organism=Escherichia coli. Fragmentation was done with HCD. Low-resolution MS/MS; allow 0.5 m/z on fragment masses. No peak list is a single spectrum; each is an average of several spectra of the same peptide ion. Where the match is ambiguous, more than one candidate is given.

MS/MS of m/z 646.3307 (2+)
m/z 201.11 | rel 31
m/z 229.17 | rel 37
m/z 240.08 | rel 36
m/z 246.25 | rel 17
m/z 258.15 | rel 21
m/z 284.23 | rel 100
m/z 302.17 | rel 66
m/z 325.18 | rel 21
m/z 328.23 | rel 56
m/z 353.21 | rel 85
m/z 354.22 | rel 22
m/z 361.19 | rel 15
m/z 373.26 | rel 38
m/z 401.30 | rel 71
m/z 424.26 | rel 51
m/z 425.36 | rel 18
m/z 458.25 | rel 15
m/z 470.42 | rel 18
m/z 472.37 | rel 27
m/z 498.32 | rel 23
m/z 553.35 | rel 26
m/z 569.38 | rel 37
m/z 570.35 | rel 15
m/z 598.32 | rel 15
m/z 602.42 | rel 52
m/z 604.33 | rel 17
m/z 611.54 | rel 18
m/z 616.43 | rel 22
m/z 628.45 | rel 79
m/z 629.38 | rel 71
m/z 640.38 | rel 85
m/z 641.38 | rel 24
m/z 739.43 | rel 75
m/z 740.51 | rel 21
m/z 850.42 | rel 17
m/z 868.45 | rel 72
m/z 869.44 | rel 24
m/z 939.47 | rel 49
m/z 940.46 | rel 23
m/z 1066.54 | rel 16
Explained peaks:
y2+ +WR: 361.19
y3+ +H: 498.32
y4+ +A: 569.38
y5+ +A: 640.38
y6+ +V: 739.43
y7+ +E: 868.45
y8+ +A: 939.47
y8++: 470.42
b2+ +E[Glu->pyro-Glu]Q: 240.08
b3+ +L: 353.21
b4+ +A: 424.26
b5+ +E: 553.35
y7-H2O+: 850.42
a3+: 325.18
b3+ isotope: 354.22
b4+ isotope: 425.36
y4+ isotope: 570.35
y5+ isotope: 641.38
y6+ isotope: 740.51
y7+ isotope: 869.44
y8+ isotope: 940.46
Sequence: E[Glu->pyro-Glu]QLAEVAAHWR
Match probability: 0.99
Not ruled out: none found
Molecular formula: C58H86N18O16
Monoisotopic mass: 1290.6469 Da
Matched intensity: 50%
Bonds covered: 8 of 10
Source protein: Low specificity L-threonine aldolase (ltaE, P75823)
Protein's organism: Escherichia coli
Order taken from the database: E1-Q2, W10-R11